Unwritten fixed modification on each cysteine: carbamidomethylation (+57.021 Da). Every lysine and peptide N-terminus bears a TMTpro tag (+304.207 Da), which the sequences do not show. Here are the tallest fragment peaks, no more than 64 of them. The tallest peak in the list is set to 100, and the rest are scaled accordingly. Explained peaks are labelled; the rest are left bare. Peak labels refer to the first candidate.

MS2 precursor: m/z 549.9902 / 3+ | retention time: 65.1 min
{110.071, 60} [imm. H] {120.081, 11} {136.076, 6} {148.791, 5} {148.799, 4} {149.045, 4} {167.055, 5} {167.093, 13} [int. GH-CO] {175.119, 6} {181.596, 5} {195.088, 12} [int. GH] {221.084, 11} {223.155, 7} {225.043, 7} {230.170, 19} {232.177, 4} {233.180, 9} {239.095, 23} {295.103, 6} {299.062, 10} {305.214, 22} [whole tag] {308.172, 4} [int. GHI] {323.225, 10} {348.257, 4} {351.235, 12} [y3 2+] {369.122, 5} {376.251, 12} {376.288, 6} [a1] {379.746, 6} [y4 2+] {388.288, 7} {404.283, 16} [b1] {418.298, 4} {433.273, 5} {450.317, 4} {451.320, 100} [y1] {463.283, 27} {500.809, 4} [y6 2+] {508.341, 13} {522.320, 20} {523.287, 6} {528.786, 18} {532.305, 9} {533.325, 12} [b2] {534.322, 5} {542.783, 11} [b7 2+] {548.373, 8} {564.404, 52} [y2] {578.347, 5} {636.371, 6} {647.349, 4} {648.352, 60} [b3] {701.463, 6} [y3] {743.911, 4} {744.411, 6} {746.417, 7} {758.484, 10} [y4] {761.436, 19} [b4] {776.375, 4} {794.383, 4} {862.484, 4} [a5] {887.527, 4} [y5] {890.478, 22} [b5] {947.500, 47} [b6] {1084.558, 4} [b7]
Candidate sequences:
- VEDLEGHIK (confidence 99%)
Modifications: only the fixed ones | Chemical formula: C61[13C]14H124N14[15N]4O22 | Error: -0.1 ppm | Explained intensity: 60% | Source protein: Early endosome antigen 1 (Eea1, Q8BL66) | Location: 725-733 | Species: Mus musculus | Measured neutral mass: 1646.949 Da

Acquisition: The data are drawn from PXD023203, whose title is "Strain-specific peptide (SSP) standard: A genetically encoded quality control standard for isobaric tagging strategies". Organism of origin: Mus musculus. Experimental condition: material: liver; mixed channels: liver from 8 mouse strains (129S1/SvImJ, A/J, C57BL/6J, CAST/EiJ, NOD/ShiLtJ, NZO/HlLtJ, PWK/PhJ, WSB/EiJ). Digestion of the proteins employed trypsin. Run on Orbitrap Eclipse, fragmented with HCD.